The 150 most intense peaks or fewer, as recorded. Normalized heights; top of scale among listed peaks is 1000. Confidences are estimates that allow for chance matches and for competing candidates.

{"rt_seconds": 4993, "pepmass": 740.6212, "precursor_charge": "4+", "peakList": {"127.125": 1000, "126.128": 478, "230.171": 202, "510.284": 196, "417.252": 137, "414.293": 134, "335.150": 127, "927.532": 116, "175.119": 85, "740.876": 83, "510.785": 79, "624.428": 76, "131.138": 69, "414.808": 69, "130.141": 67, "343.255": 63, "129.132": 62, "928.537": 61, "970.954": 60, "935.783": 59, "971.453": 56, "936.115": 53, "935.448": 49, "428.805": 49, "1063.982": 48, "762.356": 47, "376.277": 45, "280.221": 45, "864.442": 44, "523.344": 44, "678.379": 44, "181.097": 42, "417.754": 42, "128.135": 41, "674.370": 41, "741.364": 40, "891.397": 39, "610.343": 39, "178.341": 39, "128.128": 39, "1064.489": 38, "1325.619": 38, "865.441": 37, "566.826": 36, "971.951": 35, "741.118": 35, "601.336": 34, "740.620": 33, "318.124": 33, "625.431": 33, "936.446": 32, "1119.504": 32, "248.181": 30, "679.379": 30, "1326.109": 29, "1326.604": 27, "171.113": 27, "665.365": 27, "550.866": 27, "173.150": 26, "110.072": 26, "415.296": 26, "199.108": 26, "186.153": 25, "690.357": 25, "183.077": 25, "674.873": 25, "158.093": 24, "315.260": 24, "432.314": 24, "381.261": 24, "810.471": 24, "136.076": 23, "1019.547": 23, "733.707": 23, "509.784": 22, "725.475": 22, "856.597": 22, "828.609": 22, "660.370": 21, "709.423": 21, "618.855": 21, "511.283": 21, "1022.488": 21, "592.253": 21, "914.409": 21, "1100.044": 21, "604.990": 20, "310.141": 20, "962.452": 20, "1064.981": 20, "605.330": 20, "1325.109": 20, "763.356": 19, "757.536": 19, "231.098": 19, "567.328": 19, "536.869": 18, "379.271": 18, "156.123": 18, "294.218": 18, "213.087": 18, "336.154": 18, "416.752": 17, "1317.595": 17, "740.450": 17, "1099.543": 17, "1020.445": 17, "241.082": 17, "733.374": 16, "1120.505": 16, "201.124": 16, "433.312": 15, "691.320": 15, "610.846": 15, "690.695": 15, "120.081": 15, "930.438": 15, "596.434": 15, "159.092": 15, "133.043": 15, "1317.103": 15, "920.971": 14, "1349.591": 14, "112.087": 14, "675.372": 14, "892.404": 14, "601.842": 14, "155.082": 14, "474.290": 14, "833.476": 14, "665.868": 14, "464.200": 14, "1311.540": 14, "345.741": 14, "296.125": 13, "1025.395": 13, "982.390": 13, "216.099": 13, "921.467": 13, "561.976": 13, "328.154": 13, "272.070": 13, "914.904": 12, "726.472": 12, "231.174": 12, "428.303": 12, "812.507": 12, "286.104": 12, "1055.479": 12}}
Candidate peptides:
1. [+229.1629]-K[+229.1629]MDADLSQLQTEVEEAVQEC[+57.0215]R with a sodium ion in place of a proton (+21.982 Da) (unlocalised)	90%
Organism: Homo sapiens; Neutral mass: 2958.456 Da
Annotation:
112.087: imm(R-NH3)
126.128: reporter
127.125: reporter
128.128: reporter
128.135: reporter
129.132: reporter
130.141: reporter
131.138: reporter
133.043: imm(C(cam))
158.093: y1-NH3
175.119: y1
230.171: tag ion
231.174: tag ion isotope
294.218: b1++
318.124: y2-NH3
335.150: y2
336.154: y2 isotope
417.252: b3++
417.754: b3++ isotope
510.284: b5++
510.785: b5++ isotope
511.283: b5++ 2nd isotope
566.826: b6++
567.328: b6++ isotope
592.253: y4
601.336: b7-H2O++
601.842: b7-H2O++ isotope
610.343: b7++
610.846: b7++ isotope
665.365: b8-H2O++
665.868: b8-H2O++ isotope
674.370: b8++
674.873: b8++ isotope
675.372: b8++ 2nd isotope
691.320: y5
740.620: parent++++
740.876: parent++++ isotope
762.356: y6
763.356: y6 isotope
891.397: y7
892.404: y7 isotope
914.409: y15++
914.904: y15++ isotope
920.971: b12++
921.467: b12++ isotope
970.954: y16++
971.453: y16++ isotope
971.951: y16++ 2nd isotope
1020.445: y8
1055.479: y18-NH3++
1063.982: y18++
1064.489: y18++ isotope
1064.981: y18++ 2nd isotope
1099.543: b15++
1100.044: b15++ isotope
1119.504: y9
1120.505: y9 isotope

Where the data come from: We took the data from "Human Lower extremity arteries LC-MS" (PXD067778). This sample is of Homo sapiens origin. Experimental condition: material: lower extremity artery. Enzyme used for proteolysis: trypsin. MS/MS on TripleTOF 5600, fragmentation by HCD.